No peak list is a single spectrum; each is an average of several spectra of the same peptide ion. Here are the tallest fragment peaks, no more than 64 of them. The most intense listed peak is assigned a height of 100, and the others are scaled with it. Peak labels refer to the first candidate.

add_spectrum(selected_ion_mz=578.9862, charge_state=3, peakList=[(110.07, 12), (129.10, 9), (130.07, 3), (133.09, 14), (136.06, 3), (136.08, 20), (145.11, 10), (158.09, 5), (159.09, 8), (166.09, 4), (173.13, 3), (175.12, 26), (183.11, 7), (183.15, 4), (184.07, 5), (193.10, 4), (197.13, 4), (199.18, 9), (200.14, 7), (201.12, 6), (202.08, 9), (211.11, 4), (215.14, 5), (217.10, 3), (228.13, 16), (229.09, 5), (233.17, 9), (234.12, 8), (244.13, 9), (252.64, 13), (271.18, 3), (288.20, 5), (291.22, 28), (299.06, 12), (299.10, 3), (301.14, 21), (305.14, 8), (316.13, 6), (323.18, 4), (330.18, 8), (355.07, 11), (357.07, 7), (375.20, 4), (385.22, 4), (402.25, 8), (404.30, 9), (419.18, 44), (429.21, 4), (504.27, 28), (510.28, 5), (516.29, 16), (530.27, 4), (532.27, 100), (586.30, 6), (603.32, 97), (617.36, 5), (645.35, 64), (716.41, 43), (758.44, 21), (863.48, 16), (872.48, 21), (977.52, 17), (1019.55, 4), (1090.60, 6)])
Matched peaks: 175.12 = y1 | 288.20 = y2 | 402.25 = y3 | 516.29 = y4 | 603.32 = y5 | 716.41 = y6 | 863.48 = y7 | 977.52 = y8 | 1090.60 = y9 | 305.14 = b1 | 419.18 = b2 | 532.27 = b3 | 645.35 = b4 | 758.44 = b5 | 872.48 = b6 | 1019.55 = b7 | 158.09 = y1-17 | 271.18 = y2-17 | 385.22 = y3-17 | 586.30 = y5-17 | 504.27 = a3 | 617.36 = a4 | 173.13 = int LS-28 | 183.11 = int LS-18 | 184.07 = int SN-18 | 200.14 = int NI-28 | 201.12 = int LS | 202.08 = int SN | 228.13 = int NI | 229.09 = int NN | 316.13 = int SNN | 375.20 = int LNF | 429.21 = int LSNN | 145.11 = cleaved tag
Sequences that fit: {"[+144.1021]-C[+57.0215]NIILNFLSNNLR": "99%"}
Modified residues: an iTRAQ 4-plex tag on the N-terminus and carbamidomethylation on C1; Calculated mass: 1733.9369 Da; Backbone bonds with an ion: 12 of 12

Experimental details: This sample is of Plasmodium falciparum origin. Spectra were acquired by HCD fragmentation.